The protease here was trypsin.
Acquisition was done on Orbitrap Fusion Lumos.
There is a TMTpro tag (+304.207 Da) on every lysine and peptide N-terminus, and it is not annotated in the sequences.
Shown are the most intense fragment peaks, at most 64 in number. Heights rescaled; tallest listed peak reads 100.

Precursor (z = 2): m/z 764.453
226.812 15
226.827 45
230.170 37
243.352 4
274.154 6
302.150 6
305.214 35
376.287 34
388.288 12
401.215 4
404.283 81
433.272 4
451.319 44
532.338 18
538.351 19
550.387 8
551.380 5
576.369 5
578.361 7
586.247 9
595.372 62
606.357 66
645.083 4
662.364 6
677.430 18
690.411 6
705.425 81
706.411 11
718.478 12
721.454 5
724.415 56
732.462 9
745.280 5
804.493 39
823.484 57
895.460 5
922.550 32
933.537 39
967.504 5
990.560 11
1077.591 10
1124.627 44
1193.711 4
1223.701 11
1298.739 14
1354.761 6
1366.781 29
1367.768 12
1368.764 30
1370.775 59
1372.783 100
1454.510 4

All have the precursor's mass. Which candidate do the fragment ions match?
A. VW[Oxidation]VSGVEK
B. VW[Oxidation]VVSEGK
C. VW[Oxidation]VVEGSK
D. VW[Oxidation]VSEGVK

C.

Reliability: 90%
Assigned peaks: y1 451.319 | y2 538.351 | y3 595.372 | y4 724.415 | y5 823.484 | y6 922.550 | y7 1124.627 | b1 404.283 | b2 606.357 | b3 705.425 | b4 804.493 | b5 933.537 | b6 990.560 | b7 1077.591 | y4-H2O 706.411 | a1 376.287 | a2 578.361 | a3 677.430 | int(W[Oxidation]V-CO) 274.154 | int(W[Oxidation]V) 302.150 | int(W[Oxidation]VV) 401.215 | intact tag 305.214